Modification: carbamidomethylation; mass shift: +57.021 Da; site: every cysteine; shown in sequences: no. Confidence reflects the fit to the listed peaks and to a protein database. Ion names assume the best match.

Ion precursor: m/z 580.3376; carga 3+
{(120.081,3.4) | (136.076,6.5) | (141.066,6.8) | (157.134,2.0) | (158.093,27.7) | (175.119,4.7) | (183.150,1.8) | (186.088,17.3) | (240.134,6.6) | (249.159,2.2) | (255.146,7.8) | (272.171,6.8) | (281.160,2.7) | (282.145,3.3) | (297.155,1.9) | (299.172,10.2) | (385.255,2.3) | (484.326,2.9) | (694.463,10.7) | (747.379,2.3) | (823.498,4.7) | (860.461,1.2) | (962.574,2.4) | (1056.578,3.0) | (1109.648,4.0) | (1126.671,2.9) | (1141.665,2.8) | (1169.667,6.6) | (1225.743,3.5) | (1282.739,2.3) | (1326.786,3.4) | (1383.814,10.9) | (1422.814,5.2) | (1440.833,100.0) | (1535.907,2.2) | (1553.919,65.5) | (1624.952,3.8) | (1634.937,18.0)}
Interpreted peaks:
| m/z | ion |
|---|---|
| 175.119 | y1 +R |
| 272.171 | y2 +P |
| 385.255 | y3 +I |
| 484.326 | y4 +V |
| 694.463 | y6 +PI |
| 823.498 | y7 +E |
| 1126.671 | y9 +FR |
| 1225.743 | y10 +V |
| 1326.786 | y11 +T |
| 1383.814 | y12 +G |
| 1440.833 | y13 +G |
| 1553.919 | y14 +L |
| 1624.952 | y15 +A |
| 186.088 | b2 +NA |
| 299.172 | b3 +L |
| 255.146 | y2-NH3 |
| 962.574 | y8-NH3 |
| 1109.648 | y9-NH3 |
| 1422.814 | y13-H2O |
| 1535.907 | y14-H2O |
| 281.160 | b3-H2O |
| 282.145 | b3-NH3 |
| 158.093 | a2 |
| 120.081 | imm(F) |
Likeliest peptide: NALGGTVFREPIVIPR - secure, 99%
Modifications: none
Chemical formula: C79H131N23O21
Protein match: Isocitrate dehydrogenase [NADP] (BJF96_g7104, A0A2J8E5U6)
Protein positions: 159-174
Taxon: Verticillium dahliae
Residues the ladder does not order: F8-R9, P11-I12

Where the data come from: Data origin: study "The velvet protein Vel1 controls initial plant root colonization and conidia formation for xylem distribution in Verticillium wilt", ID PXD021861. This sample is of Verticillium dahliae JR2 origin. The sample: strain: JR2; material: mycelium; medium: potato dextrose medium; time: 72 h growth; extract: GFP-Trap affinity pull-down. The digest was prepared with trypsin. Mass spectrometer: Q Exactive HF. The software merged each recognised isotope cluster into one peak at charge 1.